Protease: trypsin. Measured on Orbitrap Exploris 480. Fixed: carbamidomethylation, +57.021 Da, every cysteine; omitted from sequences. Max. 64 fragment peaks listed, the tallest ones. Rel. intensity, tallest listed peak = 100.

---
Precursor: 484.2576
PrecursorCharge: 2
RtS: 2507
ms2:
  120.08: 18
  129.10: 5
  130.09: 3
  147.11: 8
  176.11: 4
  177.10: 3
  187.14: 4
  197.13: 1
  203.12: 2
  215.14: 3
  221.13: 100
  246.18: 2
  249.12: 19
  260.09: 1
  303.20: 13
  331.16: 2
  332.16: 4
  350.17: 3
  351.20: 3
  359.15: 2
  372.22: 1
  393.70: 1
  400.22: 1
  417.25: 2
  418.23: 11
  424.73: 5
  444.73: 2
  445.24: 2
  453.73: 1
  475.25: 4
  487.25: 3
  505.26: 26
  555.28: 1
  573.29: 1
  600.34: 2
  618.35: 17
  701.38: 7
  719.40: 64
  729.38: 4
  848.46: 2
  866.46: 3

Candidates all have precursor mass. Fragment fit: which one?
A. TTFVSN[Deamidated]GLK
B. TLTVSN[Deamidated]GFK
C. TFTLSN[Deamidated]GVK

C (TFTLSN[Deamidated]GVK).

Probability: 99%
Fragment annotation:
* 147.11 = y1
* 246.18 = y2
* 303.20 = y3
* 418.23 = y4
* 505.26 = y5
* 618.35 = y6
* 719.40 = y7
* 866.46 = y8
* 249.12 = b2
* 350.17 = b3
* 129.10 = y1-H2O
* 130.09 = y1-NH3
* 400.22 = y4-H2O
* 487.25 = y5-H2O
* 600.34 = y6-H2O
* 701.38 = y7-H2O
* 351.20 = y7-H2O(2+)
* 848.46 = y8-H2O
* 424.73 = y8-H2O(2+)
* 332.16 = b3-H2O
* 221.13 = a2
* 475.25 = parent-H2O(2+)
* 187.14 = int TL-CO
* 197.13 = int TL-H2O
* 215.14 = int TL
* 260.09 = int SN[Deamidated]G
* 120.08 = Imm-F